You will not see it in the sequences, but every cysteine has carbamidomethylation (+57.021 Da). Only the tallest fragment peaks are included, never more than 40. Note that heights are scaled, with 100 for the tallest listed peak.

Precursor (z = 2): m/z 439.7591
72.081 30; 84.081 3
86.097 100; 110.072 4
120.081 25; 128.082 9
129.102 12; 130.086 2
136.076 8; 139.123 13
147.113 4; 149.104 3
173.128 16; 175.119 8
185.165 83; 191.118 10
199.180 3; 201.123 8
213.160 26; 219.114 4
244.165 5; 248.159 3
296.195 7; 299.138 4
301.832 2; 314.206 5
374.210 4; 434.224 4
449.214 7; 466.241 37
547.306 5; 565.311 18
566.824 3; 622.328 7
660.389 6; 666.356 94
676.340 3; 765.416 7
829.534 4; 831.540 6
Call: IVTVGSFR
Match confidence: 99%
Other possibilities: -
Mods: none; Theoretical neutral mass: 877.5022 Da; Protein match: Endonuclease/exonuclease/phosphatase domain-containing protein (SMACR_02546, A0A8S8ZST3); Protein positions: 135-142; Protein's organism: Sordaria macrospora
Ion assignments: Imm-L/I at 86.097, y6 at 666.356, a2 at 185.165, y4 at 466.241, Imm-V at 72.081, b2 at 213.160, Imm-F at 120.081, y5 at 565.311, int(VT-CO) at 173.128, int(VT) at 201.123, y1 at 175.119, y7 at 765.416, b3-H2O at 296.195, y4-NH3 at 449.214, b3 at 314.206, y7-H2O++ at 374.210

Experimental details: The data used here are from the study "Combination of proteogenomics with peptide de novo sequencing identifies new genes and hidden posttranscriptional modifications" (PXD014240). Species of origin: Sordaria macrospora. Conditions of this sample: strain: R19027 (wild type); genotype: wild type; genome: PRJNA391581; material: mycelium; time: 7 days; medium: BMM liquid medium; method: trypsin digestion, pH 8. Cleaved with trypsin.